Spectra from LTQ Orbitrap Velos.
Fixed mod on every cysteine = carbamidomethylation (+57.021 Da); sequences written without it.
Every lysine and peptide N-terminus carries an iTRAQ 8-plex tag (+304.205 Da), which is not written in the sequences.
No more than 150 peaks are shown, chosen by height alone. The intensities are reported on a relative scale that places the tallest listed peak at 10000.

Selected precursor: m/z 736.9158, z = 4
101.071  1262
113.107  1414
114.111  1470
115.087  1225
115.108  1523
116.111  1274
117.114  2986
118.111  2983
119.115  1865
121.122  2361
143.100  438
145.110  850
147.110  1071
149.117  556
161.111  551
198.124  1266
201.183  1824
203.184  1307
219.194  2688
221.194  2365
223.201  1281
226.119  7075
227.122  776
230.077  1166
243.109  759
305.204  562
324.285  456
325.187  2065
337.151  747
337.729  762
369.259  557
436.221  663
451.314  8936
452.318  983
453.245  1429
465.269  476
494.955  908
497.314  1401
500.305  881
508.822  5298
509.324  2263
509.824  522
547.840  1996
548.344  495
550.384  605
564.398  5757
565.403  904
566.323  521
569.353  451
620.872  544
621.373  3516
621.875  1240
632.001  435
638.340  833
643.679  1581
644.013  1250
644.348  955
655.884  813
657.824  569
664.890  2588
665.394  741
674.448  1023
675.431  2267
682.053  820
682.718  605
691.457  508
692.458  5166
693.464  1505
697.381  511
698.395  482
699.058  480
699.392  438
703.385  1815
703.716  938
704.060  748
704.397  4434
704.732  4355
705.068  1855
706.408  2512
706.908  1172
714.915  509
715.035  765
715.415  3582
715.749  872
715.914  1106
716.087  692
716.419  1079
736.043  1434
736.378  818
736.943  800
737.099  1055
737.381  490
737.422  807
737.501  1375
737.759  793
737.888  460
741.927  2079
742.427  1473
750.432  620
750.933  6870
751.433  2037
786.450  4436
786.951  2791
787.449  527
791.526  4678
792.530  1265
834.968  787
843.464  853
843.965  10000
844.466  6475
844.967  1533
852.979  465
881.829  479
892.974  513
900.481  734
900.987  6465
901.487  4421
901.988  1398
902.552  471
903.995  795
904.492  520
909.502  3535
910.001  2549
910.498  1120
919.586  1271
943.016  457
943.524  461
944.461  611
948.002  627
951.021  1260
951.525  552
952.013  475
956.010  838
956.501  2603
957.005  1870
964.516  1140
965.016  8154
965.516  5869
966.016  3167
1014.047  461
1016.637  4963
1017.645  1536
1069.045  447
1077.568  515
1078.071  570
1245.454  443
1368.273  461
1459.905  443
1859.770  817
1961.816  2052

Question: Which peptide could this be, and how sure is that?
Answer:
* KQQTFSTAADNQPQVQIK 99%

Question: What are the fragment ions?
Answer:
ion	m/z
Q immonium	101.071
reporter ion	113.107
reporter ion	114.111
reporter ion	115.108
reporter ion	116.111
reporter ion	117.114
reporter ion	118.111
reporter ion	119.115
reporter ion	121.122
int. QP-CO	198.124
int. QP	226.119
int. QP+i	227.122
int. DN	230.077
int. NQ	243.109
int. PQV	325.187
b1^2	369.259
y1	451.314
y1+i	452.318
int. QPQV	453.245
b3^2	497.314
y6-NH3^2	500.305
y6^2	508.822
y6^2+i	509.324
y6^2+2i	509.824
b4^2	547.840
b4^2+i	548.344
y2	564.398
y2+i	565.403
int. PQVQI	566.323
b5^2	621.373
b5^2+i	621.875
b6-H2O^2	655.884
b6^2	664.890
b6^2+i	665.394
y3-H2O	674.448
y3-NH3	675.431
y3	692.458
y3+i	693.464
b7-H2O^2	706.408
b7-H2O^2+i	706.908
b7^2	715.415
b7^2+i	715.914
b7^2+2i	716.419
b8-H2O^2	741.927
b8-H2O^2+i	742.427
b8^2	750.933
b8^2+i	751.433
b9^2	786.450
b9^2+i	786.951
b9^2+2i	787.449
y4	791.526
y4+i	792.530
y13-H2O^2	843.464
b10^2	843.965
b10^2+i	844.466
b10^2+2i	844.967
b11^2	900.987
b11^2+i	901.487
b11^2+2i	901.988
y5-NH3	902.552
y5	919.586
b12-H2O^2	956.010
b12-NH3^2	956.501
b12-NH3^2+i	957.005
b12^2	965.016
b12^2+i	965.516
b12^2+2i	966.016
y6	1016.637
y6+i	1017.645
b14^2	1077.568
b14^2+i	1078.071

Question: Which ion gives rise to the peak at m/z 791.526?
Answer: Assignment for m/z 791.526: y4, i.e. the last 4 residues (VQIK), charge 1+.

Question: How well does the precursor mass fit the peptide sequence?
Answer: With a calculated m/z of 736.9209, the error comes to -7.0 ppm.

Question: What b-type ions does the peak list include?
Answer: b1, b3, b4, b5, b6, b7, b8, b9, b10, b11, b12 and b14.

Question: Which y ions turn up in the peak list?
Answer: y1, y2, y3, y4, y5 and y6.